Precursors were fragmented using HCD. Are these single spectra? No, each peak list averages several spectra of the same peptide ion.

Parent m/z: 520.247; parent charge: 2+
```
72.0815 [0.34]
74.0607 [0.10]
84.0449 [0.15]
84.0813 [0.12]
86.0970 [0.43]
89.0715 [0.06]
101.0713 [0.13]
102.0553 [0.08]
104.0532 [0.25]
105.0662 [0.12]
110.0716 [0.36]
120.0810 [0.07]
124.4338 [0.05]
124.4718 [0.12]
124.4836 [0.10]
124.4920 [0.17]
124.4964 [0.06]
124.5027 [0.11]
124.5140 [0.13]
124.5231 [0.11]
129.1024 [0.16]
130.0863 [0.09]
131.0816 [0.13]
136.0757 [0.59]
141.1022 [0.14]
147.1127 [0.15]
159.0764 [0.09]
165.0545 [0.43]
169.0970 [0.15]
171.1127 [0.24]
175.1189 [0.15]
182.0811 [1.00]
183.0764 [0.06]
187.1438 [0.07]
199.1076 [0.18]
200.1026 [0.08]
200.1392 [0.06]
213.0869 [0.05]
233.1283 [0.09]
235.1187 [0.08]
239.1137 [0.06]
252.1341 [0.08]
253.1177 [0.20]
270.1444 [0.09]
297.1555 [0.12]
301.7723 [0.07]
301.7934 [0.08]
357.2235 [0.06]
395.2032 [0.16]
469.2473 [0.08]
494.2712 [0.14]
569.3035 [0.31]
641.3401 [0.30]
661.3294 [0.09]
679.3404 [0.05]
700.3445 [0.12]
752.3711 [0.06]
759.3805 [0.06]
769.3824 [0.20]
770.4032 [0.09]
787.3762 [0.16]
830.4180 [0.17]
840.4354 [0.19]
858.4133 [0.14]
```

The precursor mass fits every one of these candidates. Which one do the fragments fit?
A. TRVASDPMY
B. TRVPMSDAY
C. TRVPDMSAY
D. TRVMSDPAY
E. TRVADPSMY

C = TRVPDMSAY.

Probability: 99%
Peak labels: 182.0811 = y1; 136.0757 = immonium Y; 72.0815 = immonium V; 569.3035 = b5; 104.0532 = immonium M; 253.1177 = y2; 830.4180 = a8; 787.3762 = b7; 858.4133 = b8; 700.3445 = b6; 74.0607 = a1; 759.3805 = a7; 357.2235 = b3